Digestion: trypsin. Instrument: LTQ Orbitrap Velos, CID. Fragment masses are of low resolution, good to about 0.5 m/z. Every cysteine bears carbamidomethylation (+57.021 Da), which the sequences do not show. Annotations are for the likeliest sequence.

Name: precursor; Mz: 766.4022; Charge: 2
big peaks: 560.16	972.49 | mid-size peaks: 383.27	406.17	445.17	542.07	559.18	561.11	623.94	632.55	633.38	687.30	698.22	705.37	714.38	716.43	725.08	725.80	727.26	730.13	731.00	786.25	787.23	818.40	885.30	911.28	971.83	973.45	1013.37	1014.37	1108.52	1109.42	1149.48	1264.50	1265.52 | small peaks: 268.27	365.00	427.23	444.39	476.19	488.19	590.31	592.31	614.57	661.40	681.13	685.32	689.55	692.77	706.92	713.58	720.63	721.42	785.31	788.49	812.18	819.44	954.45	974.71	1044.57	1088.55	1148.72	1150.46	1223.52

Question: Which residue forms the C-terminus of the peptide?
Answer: That is lysine (K).

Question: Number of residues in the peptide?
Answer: Length: 12 residues.

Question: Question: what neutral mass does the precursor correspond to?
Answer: 1530.790 Da, where the mass equals 2 times (m/z − 1.00728).

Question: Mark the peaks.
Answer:
| m/z | ion |
|---|---|
| 268.27 | y2 +IK(+8) |
| 383.27 | y3 +D |
| 972.49 | y8 |
| 445.17 | b3 +R(+10)YD |
| 560.16 | b4 +D |
| 786.25 | b6 +PE |
| 885.30 | b7 +V |
| 1013.37 | b8 +Q |
| 1149.48 | b9 +K(+8) |
| 1264.50 | b10 +D |
| 954.45 | y8-H2O |
| 427.23 | b3-H2O |
| 542.07 | b4-H2O |
| 561.11 | b4 isotope |
| 787.23 | b6 isotope |
| 973.45 | y8 isotope |
| 1014.37 | b8 isotope |
| 1150.46 | b9 isotope |
| 1265.52 | b10 isotope |

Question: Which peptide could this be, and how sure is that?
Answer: R(+10)YDDPEVQK(+8)DIK(+8) (confident)

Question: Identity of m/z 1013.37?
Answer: Ion b8 is the peak at m/z 1013.37: the first 8 residues (RYDDPEVQ), charge 1+.